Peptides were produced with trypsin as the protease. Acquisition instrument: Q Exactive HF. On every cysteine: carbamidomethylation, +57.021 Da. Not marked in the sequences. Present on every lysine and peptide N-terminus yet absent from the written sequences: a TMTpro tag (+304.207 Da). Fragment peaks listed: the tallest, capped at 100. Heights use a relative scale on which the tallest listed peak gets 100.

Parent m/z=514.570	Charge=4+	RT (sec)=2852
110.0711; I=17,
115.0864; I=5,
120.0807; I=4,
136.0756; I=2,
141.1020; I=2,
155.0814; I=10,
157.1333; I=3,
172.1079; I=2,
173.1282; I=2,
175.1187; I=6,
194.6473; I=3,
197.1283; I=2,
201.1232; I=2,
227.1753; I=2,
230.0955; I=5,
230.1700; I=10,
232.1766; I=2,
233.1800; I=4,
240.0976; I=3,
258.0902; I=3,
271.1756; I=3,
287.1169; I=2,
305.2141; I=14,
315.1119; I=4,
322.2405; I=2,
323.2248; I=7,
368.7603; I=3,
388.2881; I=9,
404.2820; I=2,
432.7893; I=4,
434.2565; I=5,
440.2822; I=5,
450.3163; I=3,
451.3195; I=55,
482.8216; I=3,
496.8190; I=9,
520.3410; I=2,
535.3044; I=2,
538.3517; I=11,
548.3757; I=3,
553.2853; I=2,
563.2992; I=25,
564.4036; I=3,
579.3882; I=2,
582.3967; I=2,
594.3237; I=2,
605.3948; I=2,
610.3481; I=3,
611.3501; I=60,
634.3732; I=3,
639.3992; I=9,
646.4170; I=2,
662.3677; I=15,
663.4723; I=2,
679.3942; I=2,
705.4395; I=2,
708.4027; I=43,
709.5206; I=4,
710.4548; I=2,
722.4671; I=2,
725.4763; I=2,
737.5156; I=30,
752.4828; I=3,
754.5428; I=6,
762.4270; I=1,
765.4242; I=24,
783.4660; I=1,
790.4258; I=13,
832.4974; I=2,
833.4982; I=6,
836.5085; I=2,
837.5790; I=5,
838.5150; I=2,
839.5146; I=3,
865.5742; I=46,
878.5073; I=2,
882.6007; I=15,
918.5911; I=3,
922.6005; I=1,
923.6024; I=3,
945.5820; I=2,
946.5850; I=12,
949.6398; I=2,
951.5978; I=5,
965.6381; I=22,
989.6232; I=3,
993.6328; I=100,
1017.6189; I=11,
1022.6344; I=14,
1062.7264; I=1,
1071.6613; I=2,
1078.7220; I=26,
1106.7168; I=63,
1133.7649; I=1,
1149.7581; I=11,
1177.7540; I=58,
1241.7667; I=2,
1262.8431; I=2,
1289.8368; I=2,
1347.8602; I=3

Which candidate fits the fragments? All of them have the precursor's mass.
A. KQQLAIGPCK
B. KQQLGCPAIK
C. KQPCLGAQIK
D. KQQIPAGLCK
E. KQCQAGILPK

A = KQQLAIGPCK.

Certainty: very strong
Peak assignments:
| m/z | ion |
|---|---|
| 993.6328 | b3 |
| 1106.7168 | b4 |
| 611.3501 | y2 |
| 1177.7540 | b5 |
| 451.3195 | y1 |
| 865.5742 | b2 |
| 708.4027 | y3 |
| 737.5156 | b1 |
| 1078.7220 | a4 |
| 765.4242 | y4 |
| 965.6381 | a3 |
| 305.2141 | whole tag |
| 1149.7581 | a5 |
| 155.0814 | GP internal |
| 230.0955 | PC-CO internal |
| 837.5790 | a2 |
| 709.5206 | a1 |
| 315.1119 | GPC internal |
| 258.0902 | PC internal |
| 1347.8602 | b7 |
| 878.5073 | y5 |
| 594.3237 | y2-NH3 |